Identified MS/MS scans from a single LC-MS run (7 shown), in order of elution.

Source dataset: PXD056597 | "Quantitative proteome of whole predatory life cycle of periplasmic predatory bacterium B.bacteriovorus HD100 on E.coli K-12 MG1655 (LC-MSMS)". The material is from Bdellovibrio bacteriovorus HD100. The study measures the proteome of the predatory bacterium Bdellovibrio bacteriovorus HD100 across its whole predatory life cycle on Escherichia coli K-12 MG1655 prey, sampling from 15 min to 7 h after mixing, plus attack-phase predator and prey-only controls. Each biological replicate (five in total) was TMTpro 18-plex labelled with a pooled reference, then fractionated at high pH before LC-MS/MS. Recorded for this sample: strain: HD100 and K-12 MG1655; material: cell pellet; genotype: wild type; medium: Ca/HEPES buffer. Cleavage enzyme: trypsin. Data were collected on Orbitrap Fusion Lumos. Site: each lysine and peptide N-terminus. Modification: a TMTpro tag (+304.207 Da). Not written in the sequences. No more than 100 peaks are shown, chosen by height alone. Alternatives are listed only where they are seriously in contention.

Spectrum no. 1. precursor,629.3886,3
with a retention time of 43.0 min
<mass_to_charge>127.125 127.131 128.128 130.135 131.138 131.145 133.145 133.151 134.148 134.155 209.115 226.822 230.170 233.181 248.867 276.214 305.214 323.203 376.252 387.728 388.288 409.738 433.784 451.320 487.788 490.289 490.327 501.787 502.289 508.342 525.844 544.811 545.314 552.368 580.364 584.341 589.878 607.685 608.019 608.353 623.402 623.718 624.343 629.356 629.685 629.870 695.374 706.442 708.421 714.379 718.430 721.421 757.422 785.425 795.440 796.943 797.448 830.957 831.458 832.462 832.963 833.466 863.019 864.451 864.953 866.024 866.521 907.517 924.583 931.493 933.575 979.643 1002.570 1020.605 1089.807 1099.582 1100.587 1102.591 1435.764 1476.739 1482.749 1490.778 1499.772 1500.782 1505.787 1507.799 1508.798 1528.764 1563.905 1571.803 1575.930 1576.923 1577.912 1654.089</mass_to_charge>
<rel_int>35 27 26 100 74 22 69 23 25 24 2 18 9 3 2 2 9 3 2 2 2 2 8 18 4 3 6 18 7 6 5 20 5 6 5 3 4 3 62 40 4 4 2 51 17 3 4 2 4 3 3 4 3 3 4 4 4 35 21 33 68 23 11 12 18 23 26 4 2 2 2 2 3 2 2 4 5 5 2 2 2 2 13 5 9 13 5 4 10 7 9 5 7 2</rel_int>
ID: KEIAQQEK, 90%
Monoisotopic mass: 1885.1454 Da | From protein: Uncharacterized protein (Bd2030, Q6MLI0) | Organism: Bdellovibrio bacteriovorus
Labelled peaks:
127.125: reporter ion
127.131: reporter ion
128.128: reporter ion
130.135: reporter ion
131.138: reporter ion
131.145: reporter ion
133.145: reporter ion
133.151: reporter ion
134.148: reporter ion
134.155: reporter ion
305.214: whole tag
409.738: y4-18^2
433.784: b2^2
451.320: y1
490.327: b3^2
525.844: b4^2
580.364: y2
589.878: b5^2
623.718: parent-17^3
708.421: y3
718.430: b7^2
907.517: y5
979.643: b3
1020.605: y6

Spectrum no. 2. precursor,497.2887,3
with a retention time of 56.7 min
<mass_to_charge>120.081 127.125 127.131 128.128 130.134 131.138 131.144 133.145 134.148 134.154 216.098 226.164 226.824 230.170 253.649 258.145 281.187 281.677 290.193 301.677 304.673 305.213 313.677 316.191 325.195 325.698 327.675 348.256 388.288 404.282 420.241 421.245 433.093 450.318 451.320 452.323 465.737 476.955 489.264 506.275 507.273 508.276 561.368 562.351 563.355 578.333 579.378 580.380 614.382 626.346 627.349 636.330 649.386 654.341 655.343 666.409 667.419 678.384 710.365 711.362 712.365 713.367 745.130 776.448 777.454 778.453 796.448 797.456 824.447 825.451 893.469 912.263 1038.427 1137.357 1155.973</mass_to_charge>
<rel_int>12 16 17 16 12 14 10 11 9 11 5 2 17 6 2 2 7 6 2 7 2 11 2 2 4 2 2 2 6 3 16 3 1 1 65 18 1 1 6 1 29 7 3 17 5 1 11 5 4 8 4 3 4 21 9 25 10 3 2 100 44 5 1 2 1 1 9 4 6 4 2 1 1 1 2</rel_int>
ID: DSFGISQK, 99%
Monoisotopic mass: 1488.8433 Da | From protein: Uncharacterized protein (Bd1580, Q6MMP6) | Organism: Bdellovibrio bacteriovorus
Labelled peaks:
120.081: immonium F
127.125: reporter ion
127.131: reporter ion
128.128: reporter ion
130.134: reporter ion
131.138: reporter ion
131.144: reporter ion
133.145: reporter ion
134.148: reporter ion
134.154: reporter ion
216.098: internal-SQ
226.164: y1^2
258.145: internal-GIS
281.677: y2-17^2
290.193: y2^2
305.213: whole tag
325.195: y3-17^2
325.698: y3-17^2 iso1
420.241: b1
421.245: b1 iso1
451.320: y1
452.323: y1 iso1
489.264: b2-18
507.273: b2
508.276: b2 iso1
561.368: y2-18
562.351: y2-17
563.355: y2-17 iso1
579.378: y2
580.380: y2 iso1
626.346: a3
627.349: a3 iso1
636.330: b3-18
649.386: y3-17
654.341: b3
655.343: b3 iso1
666.409: y3
667.419: y3 iso1
711.362: b4
712.365: b4 iso1
713.367: b4 iso2
796.448: a5
797.456: a5 iso1
824.447: b5
825.451: b5 iso1
893.469: b6-18

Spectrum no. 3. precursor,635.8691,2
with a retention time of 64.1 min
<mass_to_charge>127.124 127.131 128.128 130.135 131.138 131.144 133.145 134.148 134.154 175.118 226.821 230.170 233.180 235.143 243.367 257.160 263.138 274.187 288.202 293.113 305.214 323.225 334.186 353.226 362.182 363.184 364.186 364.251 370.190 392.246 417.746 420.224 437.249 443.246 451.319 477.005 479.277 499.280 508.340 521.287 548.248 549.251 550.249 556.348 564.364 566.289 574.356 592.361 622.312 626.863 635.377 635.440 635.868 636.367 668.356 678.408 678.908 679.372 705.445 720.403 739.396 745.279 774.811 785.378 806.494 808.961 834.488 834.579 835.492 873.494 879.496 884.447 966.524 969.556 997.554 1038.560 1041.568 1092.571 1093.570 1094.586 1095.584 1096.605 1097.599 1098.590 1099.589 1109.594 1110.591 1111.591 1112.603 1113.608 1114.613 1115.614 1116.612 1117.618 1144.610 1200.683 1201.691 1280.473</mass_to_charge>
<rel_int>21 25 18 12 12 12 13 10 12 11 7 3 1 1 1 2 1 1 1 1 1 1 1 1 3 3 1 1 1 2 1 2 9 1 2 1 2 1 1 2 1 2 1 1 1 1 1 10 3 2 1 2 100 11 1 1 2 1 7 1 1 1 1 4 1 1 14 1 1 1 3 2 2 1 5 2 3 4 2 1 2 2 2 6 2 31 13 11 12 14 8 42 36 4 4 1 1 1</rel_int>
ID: SSIIEYVR, 99%
Monoisotopic mass: 1269.7253 Da | From protein: PilZ domain-containing protein (Bd1996, Q6MLL2) | Organism: Bdellovibrio bacteriovorus
Labelled peaks:
127.124: reporter ion
127.131: reporter ion
128.128: reporter ion
130.135: reporter ion
131.138: reporter ion
131.144: reporter ion
133.145: reporter ion
134.148: reporter ion
134.154: reporter ion
175.118: y1
257.160: y2-17
274.187: y2
305.214: whole tag
364.251: a1
392.246: b1
420.224: y3-17
437.249: y3
443.246: internal-SIIE
479.277: b2
564.364: a3
566.289: y4
574.356: b3-18
592.361: b3
626.863: parent-18^2
635.868: parent^2
636.367: parent^2 iso1
679.372: y5
705.445: b4
806.494: a5
834.488: b5
835.492: b5 iso1
879.496: y7
969.556: a6
997.554: b6

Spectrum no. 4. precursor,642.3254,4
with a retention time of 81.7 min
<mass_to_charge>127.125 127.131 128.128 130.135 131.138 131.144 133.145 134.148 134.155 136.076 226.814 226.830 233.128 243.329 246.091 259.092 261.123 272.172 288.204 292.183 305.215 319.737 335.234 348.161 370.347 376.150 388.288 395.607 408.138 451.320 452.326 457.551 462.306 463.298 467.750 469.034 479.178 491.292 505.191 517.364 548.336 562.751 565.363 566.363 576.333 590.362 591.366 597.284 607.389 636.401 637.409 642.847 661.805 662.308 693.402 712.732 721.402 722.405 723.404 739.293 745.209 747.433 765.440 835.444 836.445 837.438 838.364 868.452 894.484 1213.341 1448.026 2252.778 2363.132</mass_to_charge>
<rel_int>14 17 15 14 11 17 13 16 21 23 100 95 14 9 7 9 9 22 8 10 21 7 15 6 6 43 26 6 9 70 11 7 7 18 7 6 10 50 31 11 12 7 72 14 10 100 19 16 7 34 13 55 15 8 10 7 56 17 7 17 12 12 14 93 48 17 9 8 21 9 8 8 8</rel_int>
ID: WVMNPYDEYAVEEANK, 99%
Monoisotopic mass: 2565.2707 Da | From protein: Electron transfer flavoprotein subunit beta (etfB, Q6MRQ2) | Organism: Bdellovibrio bacteriovorus
Labelled peaks:
127.125: reporter ion
127.131: reporter ion
128.128: reporter ion
130.135: reporter ion
131.138: reporter ion
131.144: reporter ion
133.145: reporter ion
134.148: reporter ion
134.155: reporter ion
136.076: immonium Y
233.128: internal-PY-28
246.091: internal-MN
259.092: internal-EE
261.123: internal-PY
305.215: whole tag
376.150: internal-PYD
408.138: internal-YDE
451.320: y1
452.326: y1 iso1
463.298: a1
479.178: internal-DEYA
491.292: b1
505.191: internal-PYDE
548.336: y2-17
565.363: y2
566.363: y2 iso1
590.362: b2
591.366: b2 iso1
636.401: y3
637.409: y3 iso1
693.402: a3
721.402: b3
722.405: b3 iso1
723.404: b3 iso2
739.293: internal-PYDEYA
747.433: y4-18
765.440: y4
835.444: b4
836.445: b4 iso1
894.484: y5

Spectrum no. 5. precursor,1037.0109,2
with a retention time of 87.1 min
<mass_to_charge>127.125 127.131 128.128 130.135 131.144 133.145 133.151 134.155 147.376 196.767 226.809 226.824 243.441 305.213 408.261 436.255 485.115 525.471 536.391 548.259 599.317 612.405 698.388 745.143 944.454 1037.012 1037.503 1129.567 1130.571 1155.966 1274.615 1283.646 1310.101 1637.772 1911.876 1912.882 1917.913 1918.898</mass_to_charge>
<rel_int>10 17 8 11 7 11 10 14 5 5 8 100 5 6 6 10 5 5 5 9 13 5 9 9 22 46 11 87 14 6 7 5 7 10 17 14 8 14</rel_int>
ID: MYVMDPLELEAMGNR, 90%
Monoisotopic mass: 2072.0065 Da | From protein: Putative glycosyltransferase (Bd1696, Q6MMD9) | Organism: Bdellovibrio bacteriovorus
Labelled peaks:
127.125: reporter ion
127.131: reporter ion
128.128: reporter ion
130.135: reporter ion
131.144: reporter ion
133.145: reporter ion
133.151: reporter ion
134.155: reporter ion
305.213: whole tag
408.261: a1
436.255: b1
548.259: y5
599.317: b2
698.388: b3
944.454: b5
1037.012: parent^2
1129.567: y10
1130.571: y10 iso1
1283.646: b8
1637.772: y14

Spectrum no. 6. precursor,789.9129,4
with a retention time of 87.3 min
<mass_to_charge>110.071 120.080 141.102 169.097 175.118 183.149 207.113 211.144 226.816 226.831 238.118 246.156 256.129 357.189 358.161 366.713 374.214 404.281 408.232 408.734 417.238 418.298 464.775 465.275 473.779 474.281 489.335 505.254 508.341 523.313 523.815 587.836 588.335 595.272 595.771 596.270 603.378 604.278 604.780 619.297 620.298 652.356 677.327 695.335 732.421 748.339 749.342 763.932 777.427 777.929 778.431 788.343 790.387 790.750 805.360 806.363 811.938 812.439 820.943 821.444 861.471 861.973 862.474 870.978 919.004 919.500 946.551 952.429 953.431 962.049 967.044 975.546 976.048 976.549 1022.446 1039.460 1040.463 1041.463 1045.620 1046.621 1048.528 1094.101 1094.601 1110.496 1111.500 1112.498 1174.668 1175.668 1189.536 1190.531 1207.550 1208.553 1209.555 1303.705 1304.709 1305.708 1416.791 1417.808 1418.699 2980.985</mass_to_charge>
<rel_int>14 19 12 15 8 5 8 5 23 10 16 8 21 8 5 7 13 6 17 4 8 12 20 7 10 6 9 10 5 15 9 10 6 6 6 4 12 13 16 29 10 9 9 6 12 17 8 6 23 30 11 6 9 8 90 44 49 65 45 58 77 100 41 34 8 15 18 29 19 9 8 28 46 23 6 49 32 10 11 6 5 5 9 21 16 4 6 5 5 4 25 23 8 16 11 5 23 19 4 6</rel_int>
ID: LANETLVEELHSVPLPASFGENMQAR, 99%
Monoisotopic mass: 3155.6246 Da | From protein: 3,4-dihydroxy-2-butanone 4-phosphate synthase (ribA, Q6MIV8) | Organism: Bdellovibrio bacteriovorus
Labelled peaks:
110.071: immonium H
120.080: immonium F
141.102: internal-PA-28
169.097: internal-PA
175.118: y1
183.149: internal-PL-28
211.144: internal-PL
238.118: internal-PAS-18
246.156: y2
256.129: internal-PAS
357.189: y3-17
358.161: internal-VEE
374.214: y3
418.298: b1
489.335: b2
505.254: y4
595.272: y11-18^2
595.771: y11-18^2 iso1
596.270: y11-18^2 iso2
603.378: b3
604.278: y11^2
604.780: y11^2 iso1
619.297: y5
620.298: y5 iso1
732.421: b4
748.339: y6
749.342: y6 iso1
777.427: b11^2
777.929: b11^2 iso1
778.431: b11^2 iso2
805.360: y7
806.363: y7 iso1
811.938: b12-18^2
812.439: b12-18^2 iso1
820.943: b12^2
821.444: b12^2 iso1
861.471: b13-18^2
861.973: b13-18^2 iso1
862.474: b13-18^2 iso2
919.004: b14^2
919.500: b14^2 iso1
946.551: b6
952.429: y8
953.431: y8 iso1
975.546: b15^2
976.048: b15^2 iso1
976.549: b15^2 iso2
1039.460: y9
1040.463: y9 iso1
1041.463: y9 iso2
1045.620: b7
1046.621: b7 iso1
1094.101: b18-18^2
1094.601: b18-17^2
1110.496: y10
1111.500: y10 iso1
1112.498: y10 iso2
1174.668: b8
1175.668: b8 iso1
1189.536: y11-18
1190.531: y11-18 iso1
1207.550: y11
1208.553: y11 iso1
1209.555: y11 iso2
1303.705: b9
1304.709: b9 iso1
1305.708: b9 iso2
1416.791: b10

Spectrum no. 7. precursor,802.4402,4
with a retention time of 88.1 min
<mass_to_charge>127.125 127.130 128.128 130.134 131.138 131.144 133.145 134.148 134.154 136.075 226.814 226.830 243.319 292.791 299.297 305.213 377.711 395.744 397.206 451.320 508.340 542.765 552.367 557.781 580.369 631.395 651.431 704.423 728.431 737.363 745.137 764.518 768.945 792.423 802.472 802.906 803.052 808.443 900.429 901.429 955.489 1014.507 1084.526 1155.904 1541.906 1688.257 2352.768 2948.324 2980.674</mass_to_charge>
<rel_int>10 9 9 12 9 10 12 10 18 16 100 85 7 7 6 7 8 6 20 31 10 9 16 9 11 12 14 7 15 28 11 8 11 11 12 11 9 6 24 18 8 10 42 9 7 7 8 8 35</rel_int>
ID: TTDDYLTNDLTLEFTKFEK, 90%
Monoisotopic mass: 3205.7216 Da | From protein: Uncharacterized protein (Bd2386, Q6MKK2) | Organism: Bdellovibrio bacteriovorus
Labelled peaks:
127.125: reporter ion
127.130: reporter ion
128.128: reporter ion
130.134: reporter ion
131.138: reporter ion
131.144: reporter ion
133.145: reporter ion
134.148: reporter ion
134.154: reporter ion
136.075: immonium Y
305.213: whole tag
451.320: y1
580.369: y2
704.423: y6^2
737.363: b4
768.945: y7^2
900.429: b5
901.429: b5 iso1